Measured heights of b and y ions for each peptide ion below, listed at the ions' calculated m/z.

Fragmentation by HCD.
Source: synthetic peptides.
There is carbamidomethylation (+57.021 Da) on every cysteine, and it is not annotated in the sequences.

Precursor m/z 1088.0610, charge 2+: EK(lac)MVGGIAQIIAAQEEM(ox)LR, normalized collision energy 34
175.12 (489) (y1+)
288.20 (152) (y2+)
330.17 (999) (b2+)
461.21 (764) (b3+)
560.27 (73) (b4+)
564.28 (95) (y4+)
674.32 (68) (b6+)
693.32 (94) (y5+)
787.40 (109) (b7+)
821.38 (232) (y6+)
892.42 (376) (y7+)
963.46 (590) (y8+)
1076.54 (562) (y9+)
1189.62 (329) (y10+)
1317.68 (283) (y11+)
1388.72 (554) (y12+)
1558.83 (100) (y14+)
1615.85 (417) (y15+)
1714.92 (120) (y16+)

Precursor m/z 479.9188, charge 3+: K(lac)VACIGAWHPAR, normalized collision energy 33
172.11 (10) (y3++)
175.12 (249) (y1+)
240.64 (96) (y4++)
246.16 (128) (y2+)
300.19 (135) (b2+)
333.68 (38) (y5++)
343.21 (847) (y3+)
369.20 (27) (y6++)
371.23 (83) (b3+)
397.71 (125) (y7++)
454.25 (115) (y8++)
480.27 (401) (y4+)
596.80 (8) (b10++)
666.35 (347) (y5+)
737.38 (191) (y6+)
772.40 (12) (b7+)
794.41 (999) (y7+)
907.49 (450) (y8+)

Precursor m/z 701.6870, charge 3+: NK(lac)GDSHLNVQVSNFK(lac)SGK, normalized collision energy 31
147.11 (999) (y1+)
204.13 (96) (y2+)
291.17 (71) (y3+)
315.17 (425) (b2+)
372.19 (30) (b3+)
412.70 (57) (b7++)
469.72 (148) (b8++)
487.21 (23) (b4+)
491.28 (63) (y4+)
519.25 (105) (b9++)
638.35 (25) (y5+)
640.34 (109) (y11++)
676.33 (173) (b12++)
711.31 (104) (b6+)
752.39 (63) (y6+)
765.41 (242) (y13++)
808.92 (44) (y14++)
824.39 (57) (b7+)
839.43 (366) (y7+)
866.44 (9) (y15++)
894.95 (122) (y16++)
938.43 (55) (b8+)
938.49 (96) (y8+)
1037.50 (43) (b9+)
1066.55 (61) (y9+)
1165.56 (16) (b10+)
1165.62 (44) (y10+)
1264.63 (22) (b11+)
1279.66 (147) (y11+)
1392.75 (30) (y12+)

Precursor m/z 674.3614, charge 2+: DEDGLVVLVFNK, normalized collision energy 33
147.11 (195) (y1+)
245.08 (801) (b2+)
261.16 (584) (y2+)
360.10 (266) (b3+)
360.23 (39) (y6++)
408.22 (999) (y3+)
417.13 (550) (b4+)
507.29 (565) (y4+)
530.21 (276) (b5+)
620.38 (587) (y5+)
629.28 (129) (b6+)
719.45 (753) (y6+)
728.35 (50) (b7+)
818.51 (848) (y7+)
931.60 (104) (y8+)
988.62 (241) (y9+)
1103.65 (310) (y10+)

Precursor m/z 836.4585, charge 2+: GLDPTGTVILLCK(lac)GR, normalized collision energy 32
171.11 (805) (b2+)
175.12 (999) (y1+)
232.14 (170) (y2+)
286.14 (358) (b3+)
383.19 (118) (b4+)
432.26 (105) (y3+)
484.24 (163) (b5+)
541.26 (171) (b6+)
594.84 (9) (y10++)
642.31 (348) (b7+)
645.37 (17) (y11++)
705.37 (77) (y5+)
720.89 (171) (b13++)
741.38 (161) (b8+)
854.46 (143) (b9+)
931.54 (51) (y7+)
1188.68 (304) (y10+)

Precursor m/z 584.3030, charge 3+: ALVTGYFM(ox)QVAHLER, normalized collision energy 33
175.12 (381) (y1+)
185.13 (999) (b2+)
277.66 (11) (y4++)
284.20 (142) (b3+)
304.16 (183) (y2+)
313.17 (18) (y5++)
362.71 (11) (y6++)
385.24 (44) (b4+)
417.25 (261) (y3+)
426.74 (45) (y7++)
442.27 (11) (b5+)
500.26 (145) (y8++)
554.30 (467) (y4+)
573.79 (323) (y9++)
625.34 (863) (y5+)
655.32 (145) (y10++)
683.83 (277) (y11++)
724.41 (461) (y6+)
734.36 (328) (y12++)
752.40 (96) (b7+)
783.89 (80) (y13++)
852.47 (529) (y7+)
999.50 (249) (y8+)
1146.57 (171) (y9+)
1309.64 (15) (y10+)
1366.66 (41) (y11+)

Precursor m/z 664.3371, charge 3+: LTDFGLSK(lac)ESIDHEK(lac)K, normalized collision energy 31
147.11 (999) (y1+)
215.14 (611) (b2+)
330.17 (403) (b3+)
347.23 (211) (y2+)
464.74 (201) (y7++)
529.26 (179) (y8++)
534.26 (112) (b5+)
613.33 (404) (y4+)
629.32 (430) (y9++)
672.84 (493) (y10++)
728.36 (167) (y5+)
729.38 (243) (y11++)
757.89 (919) (y12++)
831.42 (419) (y13++)
841.44 (236) (y6+)
888.94 (560) (y14++)
922.95 (107) (b15++)
928.47 (550) (y7+)
939.46 (714) (y15++)
1057.52 (309) (y8+)
1063.53 (34) (b9+)
1257.63 (223) (y9+)
1344.66 (106) (y10+)

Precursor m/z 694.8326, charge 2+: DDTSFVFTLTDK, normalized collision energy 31
147.11 (613) (y1+)
231.06 (301) (b2+)
262.14 (250) (y2+)
363.19 (247) (y3+)
412.23 (99) (y7++)
566.21 (90) (b5+)
577.32 (102) (y5+)
724.39 (999) (y6+)
823.46 (459) (y7+)
970.52 (378) (y8+)
1057.56 (494) (y9+)
1127.53 (635) (b10+)
1158.60 (154) (y10+)

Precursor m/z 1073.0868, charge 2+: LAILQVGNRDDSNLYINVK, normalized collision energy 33
147.11 (435) (y1+)
185.13 (393) (b2+)
246.18 (487) (y2+)
298.21 (681) (b3+)
360.22 (999) (y3+)
411.30 (235) (b4+)
473.31 (495) (y4+)
539.36 (149) (b5+)
636.37 (296) (y5+)
641.84 (109) (b12++)
698.86 (644) (b13++)
755.40 (632) (b14++)
950.53 (154) (y8+)
965.59 (112) (b9+)
1195.64 (329) (b11+)
1396.72 (307) (b13+)
1507.75 (153) (y13+)
1509.80 (422) (b14+)
1672.87 (745) (b15+)
1785.95 (298) (b16+)
1899.99 (238) (b17+)